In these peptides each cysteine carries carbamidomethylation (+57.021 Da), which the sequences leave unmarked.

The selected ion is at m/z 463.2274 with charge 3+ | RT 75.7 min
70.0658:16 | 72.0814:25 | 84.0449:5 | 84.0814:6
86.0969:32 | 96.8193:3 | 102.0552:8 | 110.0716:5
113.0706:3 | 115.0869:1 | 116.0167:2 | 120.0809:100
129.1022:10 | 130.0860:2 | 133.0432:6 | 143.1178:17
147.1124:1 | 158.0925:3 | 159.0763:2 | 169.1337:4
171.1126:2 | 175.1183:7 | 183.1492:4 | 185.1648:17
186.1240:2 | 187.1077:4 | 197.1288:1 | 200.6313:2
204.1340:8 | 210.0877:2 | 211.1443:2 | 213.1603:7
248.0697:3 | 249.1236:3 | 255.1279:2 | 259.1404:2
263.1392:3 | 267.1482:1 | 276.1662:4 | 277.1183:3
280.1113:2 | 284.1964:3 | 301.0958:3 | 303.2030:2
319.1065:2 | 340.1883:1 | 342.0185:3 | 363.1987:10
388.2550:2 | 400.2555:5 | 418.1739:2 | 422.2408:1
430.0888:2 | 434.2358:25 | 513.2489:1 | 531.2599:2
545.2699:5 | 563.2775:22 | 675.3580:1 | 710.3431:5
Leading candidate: VIASCFFEASTR [near certain, 99%]
PTMs: only the fixed ones
Chemical formula: C61H94N16O19S
Matched intensity: 71%
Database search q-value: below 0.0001
Precursor neutral mass: 1386.660 Da
Stretches of unproven order: V1-I2, S4-C5
Peak labels:
* 72.08 = imm. V
* 84.04 = imm. E-H2O
* 86.10 = imm. L/I
* 102.06 = imm. E
* 120.08 = imm. F
* 133.04 = imm. C(cam)
* 158.09 = y1-NH3
* 159.08 = int. AS
* 175.12 = y1
* 185.16 = a2
* 213.16 = b2
* 248.07 = int. SC
* 249.12 = int. FE-CO
* 259.14 = y2-NH3
* 276.17 = y2
* 277.12 = int. FE
* 284.20 = b3
* 301.10 = int. ASC-H2O
* 319.11 = int. ASC
* 363.20 = y3
* 434.24 = y4
* 513.25 = b5-H2O
* 531.26 = b5
* 545.27 = y5-H2O
* 563.28 = y5
* 710.34 = y6

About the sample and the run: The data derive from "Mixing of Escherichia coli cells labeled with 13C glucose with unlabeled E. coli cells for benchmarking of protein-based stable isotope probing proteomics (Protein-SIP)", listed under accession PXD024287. Source species: Escherichia coli. Benchmark for protein-based stable isotope probing (Protein-SIP) algorithms. Escherichia coli was grown to near-complete labeling on M9 glucose in which 1% or 10% of the glucose was single-carbon (13C2) or fully labeled (13C1-6) 13C glucose, in triplicate cultures. Labeled cells were then mixed with unlabeled cells at fixed ratios (50% to 99% unlabeled) to test quantification of partial labeling. Conditions of this sample: strain: K-12; material: cell pellet; medium: M9 minimal medium with glucose. The peptides result from digestion with trypsin. Which instrument and fragmentation? Q Exactive Plus and HCD.